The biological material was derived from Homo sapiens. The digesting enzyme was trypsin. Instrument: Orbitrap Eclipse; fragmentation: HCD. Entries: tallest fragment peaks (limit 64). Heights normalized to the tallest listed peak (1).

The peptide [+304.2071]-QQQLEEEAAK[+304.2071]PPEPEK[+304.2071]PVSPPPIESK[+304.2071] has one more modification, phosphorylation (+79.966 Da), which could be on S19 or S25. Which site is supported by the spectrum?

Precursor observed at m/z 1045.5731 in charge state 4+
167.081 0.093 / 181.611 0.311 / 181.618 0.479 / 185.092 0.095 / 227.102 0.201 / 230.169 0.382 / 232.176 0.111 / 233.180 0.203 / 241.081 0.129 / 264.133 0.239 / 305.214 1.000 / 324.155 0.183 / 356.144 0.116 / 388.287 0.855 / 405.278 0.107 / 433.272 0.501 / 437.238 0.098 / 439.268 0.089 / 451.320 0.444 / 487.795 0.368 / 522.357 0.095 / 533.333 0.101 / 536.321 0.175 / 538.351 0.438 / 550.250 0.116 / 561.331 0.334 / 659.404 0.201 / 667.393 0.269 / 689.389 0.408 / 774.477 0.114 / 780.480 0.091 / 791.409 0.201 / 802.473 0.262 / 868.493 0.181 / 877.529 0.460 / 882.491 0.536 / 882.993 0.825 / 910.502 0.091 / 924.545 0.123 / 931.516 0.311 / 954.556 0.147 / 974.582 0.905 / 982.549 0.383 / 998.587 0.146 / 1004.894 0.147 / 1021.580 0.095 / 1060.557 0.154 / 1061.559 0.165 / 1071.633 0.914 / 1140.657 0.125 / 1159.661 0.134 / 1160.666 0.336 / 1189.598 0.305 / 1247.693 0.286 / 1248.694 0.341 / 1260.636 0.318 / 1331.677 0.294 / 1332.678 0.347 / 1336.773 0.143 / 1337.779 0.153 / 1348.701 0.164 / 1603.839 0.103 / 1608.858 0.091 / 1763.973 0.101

S19 fits y5 at 877.529, y6 at 974.582 and y7 at 1071.633; the alternative, S25, fails to. It is on S19, making the peptide [+304.2071]-QQQLEEEAAK[+304.2071]PPEPEK[+304.2071]PVS[+79.9663]PPPIESK[+304.2071].

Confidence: 0.99
Fragment annotation: {"305.214": "tag ion", "1071.633": "y7", "974.582": "y6", "882.993": "b10++ M+1", "882.491": "b10++", "433.272": "b1", "877.529": "y5", "451.320": "y1", "538.351": "y2", "689.389": "b3", "982.549": "internal PPEPEK[+304.2071]", "487.795": "y6++", "1332.678": "b9 M+1", "561.331": "b2", "1260.636": "b8", "931.516": "b5", "1189.598": "b7", "1331.677": "b9", "667.393": "y3", "802.473": "b4", "227.102": "internal PE", "659.404": "internal PEK[+304.2071]", "324.155": "internal PPE", "536.321": "y7++", "1061.559": "b6 M+1", "1060.557": "b6", "1337.779": "y10-H3PO4 M+1", "1336.773": "y10-H3PO4", "1159.661": "y16-H3PO4++", "1140.657": "y8-H3PO4", "356.144": "internal EPE", "550.250": "internal PPEPE", "774.477": "a4", "405.278": "a1", "533.333": "a2", "1763.973": "b10", "437.238": "internal PPIE", "780.480": "y4", "439.268": "y5++"}